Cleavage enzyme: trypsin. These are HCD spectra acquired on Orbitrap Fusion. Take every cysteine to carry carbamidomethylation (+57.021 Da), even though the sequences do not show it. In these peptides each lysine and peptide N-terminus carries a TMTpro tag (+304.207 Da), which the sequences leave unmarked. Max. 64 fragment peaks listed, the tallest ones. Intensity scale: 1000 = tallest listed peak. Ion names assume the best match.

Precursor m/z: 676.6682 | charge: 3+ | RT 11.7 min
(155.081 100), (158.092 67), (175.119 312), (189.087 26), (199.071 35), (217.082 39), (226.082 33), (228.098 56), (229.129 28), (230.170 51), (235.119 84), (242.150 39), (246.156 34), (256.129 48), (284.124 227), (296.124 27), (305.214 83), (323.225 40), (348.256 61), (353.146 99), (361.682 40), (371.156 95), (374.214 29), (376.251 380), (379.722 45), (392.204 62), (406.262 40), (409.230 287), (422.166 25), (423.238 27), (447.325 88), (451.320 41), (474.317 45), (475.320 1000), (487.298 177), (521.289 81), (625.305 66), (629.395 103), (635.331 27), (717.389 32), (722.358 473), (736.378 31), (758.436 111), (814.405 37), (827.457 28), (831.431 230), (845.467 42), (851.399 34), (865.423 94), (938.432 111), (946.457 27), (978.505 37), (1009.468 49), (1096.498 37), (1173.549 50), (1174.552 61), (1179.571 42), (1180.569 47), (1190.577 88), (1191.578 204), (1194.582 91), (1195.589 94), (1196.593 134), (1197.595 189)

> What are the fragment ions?
  175.12 y1
  409.23 y3
  625.31 y5
  722.36 y6
  361.68 y6 2+
  851.40 y7
  938.43 y8
  1009.47 y9
  1096.50 y10
  376.25 b1
  475.32 b2
  629.40 b4
  758.44 b5
  845.47 b6
  158.09 y1-NH3
  392.20 y3-NH3
  827.46 b6-H2O
  348.26 a1
  447.33 a2
  155.08 int. PG
  189.09 int. ES-CO
  199.07 int. ES-H2O
  217.08 int. ES
  235.12 int. PH
  284.12 int. PGE
  371.16 int. PGES
  305.21 whole tag

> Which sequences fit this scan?
AVPGESSSASEPSEPHR
Assignment confidence: confident, 99%

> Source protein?
Protein PRRC2A (Prrc2a, Q6MG48), residues 1695 to 1711 (not unique: other genes encoding it, 1).

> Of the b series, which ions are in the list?
b1, b2, b4, b5 and b6.

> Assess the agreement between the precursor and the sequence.
The error is -2.6 ppm, given a calculated m/z of 676.6700.